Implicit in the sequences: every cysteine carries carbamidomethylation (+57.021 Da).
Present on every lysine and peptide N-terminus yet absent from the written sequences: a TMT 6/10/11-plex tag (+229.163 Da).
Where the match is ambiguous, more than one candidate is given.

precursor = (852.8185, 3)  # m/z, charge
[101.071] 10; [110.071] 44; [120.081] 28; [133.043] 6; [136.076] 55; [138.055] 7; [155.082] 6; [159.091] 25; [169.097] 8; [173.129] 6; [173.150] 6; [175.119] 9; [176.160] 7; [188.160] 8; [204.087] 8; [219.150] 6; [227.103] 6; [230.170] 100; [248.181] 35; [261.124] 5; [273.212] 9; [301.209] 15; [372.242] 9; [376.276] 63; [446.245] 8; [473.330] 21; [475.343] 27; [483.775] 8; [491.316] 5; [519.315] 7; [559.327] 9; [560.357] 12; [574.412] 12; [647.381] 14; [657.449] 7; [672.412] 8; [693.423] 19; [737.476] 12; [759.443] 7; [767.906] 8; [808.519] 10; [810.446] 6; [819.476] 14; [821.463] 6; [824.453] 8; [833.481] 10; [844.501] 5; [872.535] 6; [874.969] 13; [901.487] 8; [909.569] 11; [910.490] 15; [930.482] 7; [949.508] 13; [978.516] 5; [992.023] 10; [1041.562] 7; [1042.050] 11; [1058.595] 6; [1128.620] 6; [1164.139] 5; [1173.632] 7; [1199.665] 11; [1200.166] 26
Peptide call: AAFQYRPPSTWLTAYVVK - 0.99
Elemental formula: C117[13C]8H188N26[15N]2O29
Mass error: +1.2 ppm
Bonds covered: 13 of 17
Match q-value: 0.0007
Precursor neutral mass: 2555.434 Da
Peptide ends: one end was not made by the enzyme
Order not shown by the fragments: P7-W11
Interpreted peaks:
[101.071] 10 "Q immonium"; [110.071] 44 "?"; [120.081] 28 "F immonium"; [133.043] 6 "?"; [136.076] 55 "Y immonium"; [138.055] 7 "?"; [155.082] 6 "?"; [159.091] 25 "W immonium"; [169.097] 8 "?"; [173.129] 6 "?"; [173.150] 6 "?"; [175.119] 9 "?"; [176.160] 7 "?"; [188.160] 8 "?"; [204.087] 8 "?"; [219.150] 6 "?"; [227.103] 6 "?"; [230.170] 100 "whole tag"; [248.181] 35 "?"; [261.124] 5 "?"; [273.212] 9 "a1"; [301.209] 15 "b1"; [372.242] 9 "b2"; [376.276] 63 "y1"; [446.245] 8 "?"; [473.330] 21 "?"; [475.343] 27 "y2"; [483.775] 8 "b6(2+)"; [491.316] 5 "a3"; [519.315] 7 "b3"; [559.327] 9 "?"; [560.357] 12 "?"; [574.412] 12 "y3"; [647.381] 14 "b4"; [657.449] 7 "?"; [672.412] 8 "?"; [693.423] 19 "?"; [737.476] 12 "y4"; [759.443] 7 "?"; [767.906] 8 "b11(2+)"; [808.519] 10 "y5"; [810.446] 6 "b5"; [819.476] 14 "?"; [821.463] 6 "?"; [824.453] 8 "b12(2+)"; [833.481] 10 "?"; [844.501] 5 "?"; [872.535] 6 "?"; [874.969] 13 "b13(2+)"; [901.487] 8 "b14-H2O(2+)"; [909.569] 11 "y6"; [910.490] 15 "b14(2+)"; [930.482] 7 "?"; [949.508] 13 "b6-NH3"; [978.516] 5 "?"; [992.023] 10 "b15(2+)"; [1041.562] 7 "b16(2+)"; [1042.050] 11 "?"; [1058.595] 6 "?"; [1128.620] 6 "y17(2+)"; [1164.139] 5 "?"; [1173.632] 7 "?"; [1199.665] 11 "?"; [1200.166] 26 "?"

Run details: The sample material stems from Bos taurus. The sample: material: serum; time: 12-24 h after calving; mixed groups: retained placenta and physiologic puerperium samples plus pooled internal standard. Proteolysis was carried out with trypsin. Instrument = Q Exactive.